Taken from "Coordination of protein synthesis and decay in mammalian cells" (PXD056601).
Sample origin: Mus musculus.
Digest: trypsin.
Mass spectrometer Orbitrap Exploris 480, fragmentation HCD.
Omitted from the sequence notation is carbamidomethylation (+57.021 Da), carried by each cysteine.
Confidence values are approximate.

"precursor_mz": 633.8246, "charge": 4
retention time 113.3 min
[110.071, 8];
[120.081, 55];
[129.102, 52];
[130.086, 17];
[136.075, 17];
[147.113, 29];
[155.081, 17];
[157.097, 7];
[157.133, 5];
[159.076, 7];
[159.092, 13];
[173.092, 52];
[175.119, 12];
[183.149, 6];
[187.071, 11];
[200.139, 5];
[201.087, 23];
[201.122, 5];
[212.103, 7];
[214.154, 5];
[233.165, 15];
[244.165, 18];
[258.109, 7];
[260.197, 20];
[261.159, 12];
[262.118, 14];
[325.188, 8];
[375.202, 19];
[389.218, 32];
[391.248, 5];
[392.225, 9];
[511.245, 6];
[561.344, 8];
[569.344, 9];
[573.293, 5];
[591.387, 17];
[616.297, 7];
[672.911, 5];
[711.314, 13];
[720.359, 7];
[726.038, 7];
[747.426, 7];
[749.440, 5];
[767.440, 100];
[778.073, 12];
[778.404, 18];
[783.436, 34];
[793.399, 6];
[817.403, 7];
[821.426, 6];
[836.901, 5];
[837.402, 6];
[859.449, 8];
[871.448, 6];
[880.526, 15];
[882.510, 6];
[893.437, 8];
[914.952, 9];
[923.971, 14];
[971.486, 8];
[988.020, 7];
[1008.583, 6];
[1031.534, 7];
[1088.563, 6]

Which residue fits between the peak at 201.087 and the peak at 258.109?
The peaks are 57.022 apart, matching glycine (G) with residue mass 57.021.

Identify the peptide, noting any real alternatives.
1. AEGVNSKEDEELRQSLWGLMIK: confident

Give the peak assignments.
{"129.102": "y(1)-H2O", "130.086": "y(1)-NH3", "147.113": "y(1)", "159.092": "immonium W", "173.092": "a(2)", "201.087": "b(2)", "258.109": "b(3)", "260.197": "y(2)", "561.344": "y(5)", "726.038": "y(18)^3+", "747.426": "y(6)", "778.073": "y(20)^3+", "778.404": "y(20)^3+ iso1", "836.901": "b(15)^2+", "837.402": "b(15)^2+ iso1", "859.449": "y(14)^2+", "893.437": "b(16)^2+", "923.971": "y(15)^2+", "988.020": "y(16)^2+", "1031.534": "y(17)^2+", "1088.563": "y(18)^2+"}